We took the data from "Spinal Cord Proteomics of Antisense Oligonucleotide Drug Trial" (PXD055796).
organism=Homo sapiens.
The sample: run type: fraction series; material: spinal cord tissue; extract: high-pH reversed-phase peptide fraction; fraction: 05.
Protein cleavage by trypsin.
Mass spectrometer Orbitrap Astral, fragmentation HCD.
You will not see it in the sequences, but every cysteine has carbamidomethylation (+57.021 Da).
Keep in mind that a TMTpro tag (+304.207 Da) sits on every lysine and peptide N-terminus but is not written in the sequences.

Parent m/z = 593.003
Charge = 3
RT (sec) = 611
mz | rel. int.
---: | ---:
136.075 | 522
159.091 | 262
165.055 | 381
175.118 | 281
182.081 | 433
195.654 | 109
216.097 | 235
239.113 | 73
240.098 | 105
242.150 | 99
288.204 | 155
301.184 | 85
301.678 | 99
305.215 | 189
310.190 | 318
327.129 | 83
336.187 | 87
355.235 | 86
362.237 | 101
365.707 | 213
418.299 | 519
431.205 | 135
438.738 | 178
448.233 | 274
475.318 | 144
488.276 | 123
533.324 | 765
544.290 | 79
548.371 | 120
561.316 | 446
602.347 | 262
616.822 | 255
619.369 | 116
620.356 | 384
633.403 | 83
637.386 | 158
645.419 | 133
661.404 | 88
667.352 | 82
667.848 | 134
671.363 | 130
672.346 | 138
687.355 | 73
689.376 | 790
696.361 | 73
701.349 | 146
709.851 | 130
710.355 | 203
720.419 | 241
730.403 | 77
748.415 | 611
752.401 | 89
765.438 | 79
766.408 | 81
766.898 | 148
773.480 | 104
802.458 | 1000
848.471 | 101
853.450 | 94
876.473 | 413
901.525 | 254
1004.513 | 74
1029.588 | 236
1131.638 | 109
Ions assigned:
175.118	y1
216.097	internal SQ
242.150	internal LQ
288.204	y2
305.215	tag ion
355.235	internal LQL
418.299	b1
431.205	y3-NH3
448.233	y3
533.324	b2
544.290	y4-NH3
561.316	y4
602.347	b3-H2O
620.356	b3
672.346	y5-NH3
689.376	y5
720.419	a4
730.403	b4-H2O
748.415	b4
802.458	y6
876.473	b5
901.525	y7
1029.588	y8
Hits:
1) LDSQQVLQLCLR, 99%
Formula: C70[13C]7H134N20[15N]2O23S | Share of listed intensity explained: 56% | Bonds covered: 11 of 11 | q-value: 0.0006 | Organism: Homo sapiens | Observed mass: 1775.987 Da